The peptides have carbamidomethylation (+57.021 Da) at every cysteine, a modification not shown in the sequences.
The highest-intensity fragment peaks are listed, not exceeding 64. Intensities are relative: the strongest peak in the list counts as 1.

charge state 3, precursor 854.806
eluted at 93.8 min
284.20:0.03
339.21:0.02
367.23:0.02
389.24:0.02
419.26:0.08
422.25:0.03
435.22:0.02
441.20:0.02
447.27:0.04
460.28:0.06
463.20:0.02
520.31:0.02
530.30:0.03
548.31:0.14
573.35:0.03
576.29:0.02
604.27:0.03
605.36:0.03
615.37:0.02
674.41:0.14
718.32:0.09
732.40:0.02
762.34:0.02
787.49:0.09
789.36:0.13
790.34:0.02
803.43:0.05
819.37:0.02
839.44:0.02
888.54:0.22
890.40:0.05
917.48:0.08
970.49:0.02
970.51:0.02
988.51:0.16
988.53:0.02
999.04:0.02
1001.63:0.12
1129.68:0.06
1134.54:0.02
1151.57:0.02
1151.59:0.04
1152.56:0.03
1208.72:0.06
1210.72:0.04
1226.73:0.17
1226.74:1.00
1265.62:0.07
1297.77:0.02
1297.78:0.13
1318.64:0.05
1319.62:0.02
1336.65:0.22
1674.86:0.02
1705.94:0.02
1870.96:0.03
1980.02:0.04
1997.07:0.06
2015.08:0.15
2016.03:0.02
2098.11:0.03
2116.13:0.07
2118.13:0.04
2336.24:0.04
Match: LLGYTPSANAYNAPQLTLTLAELK
Match probability: 99%
PTMs: none | Theoretical neutral mass: 2561.3741 Da | Matched intensity: 78% | Observed mass: 2561.396 Da
Fragment ions:
- 284.20: b3
- 339.21: int. PQL
- 389.24: y3
- 419.26: a4
- 435.22: int. LGYT
- 447.27: b4
- 460.28: y4
- 463.20: int. NAYN
- 530.30: b5-H2O
- 548.31: b5
- 573.35: y5
- 604.27: int. PSANAY
- 605.36: y11-NH3++
- 674.41: y6
- 732.40: b7
- 787.49: y7
- 803.43: b8
- 888.54: y8
- 917.48: b9
- 970.49: b10-H2O
- 988.51: b10
- 999.04: y19-H2O++
- 1001.63: y9
- 1129.68: y10
- 1134.54: b11-NH3
- 1151.57: b11
- 1208.72: y11-H2O
- 1226.74: y11
- 1265.62: b12
- 1297.78: y12
- 1318.64: b13-H2O
- 1319.62: b13-NH3
- 1336.65: b13
- 1674.86: b16
- 1870.96: b18-H2O
- 1997.07: y19-H2O
- 2015.08: y19
- 2098.11: y20-H2O
- 2116.13: y20
- 2336.24: y22

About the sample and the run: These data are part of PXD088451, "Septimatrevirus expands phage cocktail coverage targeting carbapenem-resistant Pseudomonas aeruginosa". The digestion used trypsin. The instrument used was timsTOF HT.